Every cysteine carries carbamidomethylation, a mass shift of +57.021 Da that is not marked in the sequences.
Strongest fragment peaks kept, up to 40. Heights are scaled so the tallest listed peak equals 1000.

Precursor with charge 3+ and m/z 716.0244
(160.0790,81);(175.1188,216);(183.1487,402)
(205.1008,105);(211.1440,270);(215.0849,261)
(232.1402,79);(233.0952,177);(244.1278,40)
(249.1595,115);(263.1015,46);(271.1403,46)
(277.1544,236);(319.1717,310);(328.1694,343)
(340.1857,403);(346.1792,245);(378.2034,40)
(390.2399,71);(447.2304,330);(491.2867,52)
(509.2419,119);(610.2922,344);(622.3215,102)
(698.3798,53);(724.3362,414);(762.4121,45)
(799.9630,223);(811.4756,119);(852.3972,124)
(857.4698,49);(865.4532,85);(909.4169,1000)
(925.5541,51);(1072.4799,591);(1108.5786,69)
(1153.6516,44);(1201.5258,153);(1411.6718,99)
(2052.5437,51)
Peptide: MTLYILPLEYGQNYQSGR
Confidence: confident
Mods: none
Molecular formula: C97H148N24O29S
Precursor error: -2.4 ppm
Share of listed intensity explained: 86%
Protein match: Uncharacterized protein (NVIE_026610, A0A060HP96)
Location: 69-86
Organism: Nitrososphaera viennensis
Neutral mass: 2145.051 Da
Order not fixed by the main ion series: M1-T2, L6-L8
Identified fragments:
| m/z | ion |
|---|---|
| 909.42 | y8 |
| 1072.48 | y9 |
| 724.34 | y6 |
| 340.19 | internal-PLE |
| 183.15 | internal-LP-CO |
| 610.29 | y5 |
| 328.17 | b3-H2O |
| 447.23 | y4 |
| 319.17 | y3 |
| 211.14 | internal-LP |
| 215.08 | b2-H2O |
| 346.18 | b3 |
| 277.15 | internal-LY |
| 175.12 | y1 |
| 233.10 | b2 |
| 1201.53 | y10 |
| 852.40 | y7 |
| 509.24 | b4 |
| 249.16 | internal-LY-CO |
| 205.10 | a2 |
| 622.32 | b5 |
| 232.14 | y2 |
| 390.24 | internal-LYI |
| 491.29 | internal-TLYI |
| 378.20 | internal-TLY |

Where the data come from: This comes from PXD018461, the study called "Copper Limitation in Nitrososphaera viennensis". This sample is of Nitrososphaera viennensis EN76 origin. Recorded for this sample: strain: EN76; material: cells; treatment: copper limitation (TETA chelator); time: 13 days; extract: TRIzol protein extract. The digestion used trypsin. Which instrument? Q Exactive Plus. Peaks come from MaxQuant's processed lists, in which most multiply charged fragments are given as 1+.